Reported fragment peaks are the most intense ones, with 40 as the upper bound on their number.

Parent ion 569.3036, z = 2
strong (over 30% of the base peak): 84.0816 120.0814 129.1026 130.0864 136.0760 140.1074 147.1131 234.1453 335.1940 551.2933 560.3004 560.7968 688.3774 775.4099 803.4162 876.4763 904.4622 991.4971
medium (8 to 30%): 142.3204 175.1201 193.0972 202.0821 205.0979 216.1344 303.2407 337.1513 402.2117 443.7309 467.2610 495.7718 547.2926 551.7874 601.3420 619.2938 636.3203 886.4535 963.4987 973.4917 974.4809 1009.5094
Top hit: FGSRNGK(+56.03)TSK - 90%
Mods: propionylation on K7 | Molecular formula: C48H80N16O16 | Calculated monoisotopic mass: 1136.5938 Da | Matched intensity: 68% | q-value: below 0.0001 | Protein: Peptidyl-prolyl cis-trans isomerase A (PPIA, P62937) | Position in protein: 145-154 | Organism: Homo sapiens
Matched peaks:
560.7968 parent-NH3++
129.1026 y_1-H2O
560.3004 parent-H2O++
84.0816 K-NH3 immonium
120.0814 F immonium
234.1453 y_2
147.1131 y_1
803.4162 b_7
904.4622 b_8
335.1940 y_3
991.4971 b_9
876.4763 a_8
130.0864 y_1-NH3
216.1344 y_2-H2O
495.7718 y_9++
963.4987 a_9
973.4917 b_9-H2O
886.4535 b_8-H2O
205.0979 b_2
443.7309 b_8-H2O++
402.2117 b_7++
467.2610 y_8++
619.2938 b_6
974.4809 b_9-NH3

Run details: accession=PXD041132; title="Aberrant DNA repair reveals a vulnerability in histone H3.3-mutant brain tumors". This one is from Homo sapiens. Experimental condition: strain: U2OS; material: cells (histone gel bands from total extract). Proteolytic enzyme: trypsin. Recorded with HCD fragmentation (instrument: Q Exactive HF).